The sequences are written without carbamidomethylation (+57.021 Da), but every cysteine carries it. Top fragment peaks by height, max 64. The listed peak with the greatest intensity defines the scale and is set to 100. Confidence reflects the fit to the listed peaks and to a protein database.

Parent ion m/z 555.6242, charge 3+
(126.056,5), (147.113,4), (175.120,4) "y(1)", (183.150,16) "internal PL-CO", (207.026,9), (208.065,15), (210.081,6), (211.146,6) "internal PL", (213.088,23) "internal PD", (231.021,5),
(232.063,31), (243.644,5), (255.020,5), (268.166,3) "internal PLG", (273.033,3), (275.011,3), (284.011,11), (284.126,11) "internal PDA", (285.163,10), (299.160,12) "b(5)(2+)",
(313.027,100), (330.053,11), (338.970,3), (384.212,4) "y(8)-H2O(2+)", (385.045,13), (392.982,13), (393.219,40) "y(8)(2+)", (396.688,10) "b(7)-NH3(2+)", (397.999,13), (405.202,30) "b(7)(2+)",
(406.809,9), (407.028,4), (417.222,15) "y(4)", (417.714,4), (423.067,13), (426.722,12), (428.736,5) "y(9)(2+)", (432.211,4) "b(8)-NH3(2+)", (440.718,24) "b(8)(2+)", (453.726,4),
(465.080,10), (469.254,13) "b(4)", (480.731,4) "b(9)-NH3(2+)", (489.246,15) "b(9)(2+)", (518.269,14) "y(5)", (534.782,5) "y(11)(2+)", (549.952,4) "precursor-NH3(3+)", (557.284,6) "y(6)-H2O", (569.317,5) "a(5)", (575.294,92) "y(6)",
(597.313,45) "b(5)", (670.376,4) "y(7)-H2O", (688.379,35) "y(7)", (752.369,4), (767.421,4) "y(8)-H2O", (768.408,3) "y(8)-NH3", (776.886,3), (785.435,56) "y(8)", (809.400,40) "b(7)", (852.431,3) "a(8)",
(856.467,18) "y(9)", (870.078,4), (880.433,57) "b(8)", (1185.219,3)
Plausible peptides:
  PRSQQPDAPLGTGANR | firm, 99%
Backbone bonds with an ion: 9 of 15 | Protein: Gastrin (GAST, P01350) | Location: 25-40 | Species: Homo sapiens | Observed mass: 1663.851 Da | Order not shown by the fragments: P1-Q4, P6-D7, G13-N15

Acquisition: Organism of origin: Homo sapiens. Peptides were generated by digestion with trypsin. Fragmentation type: HCD.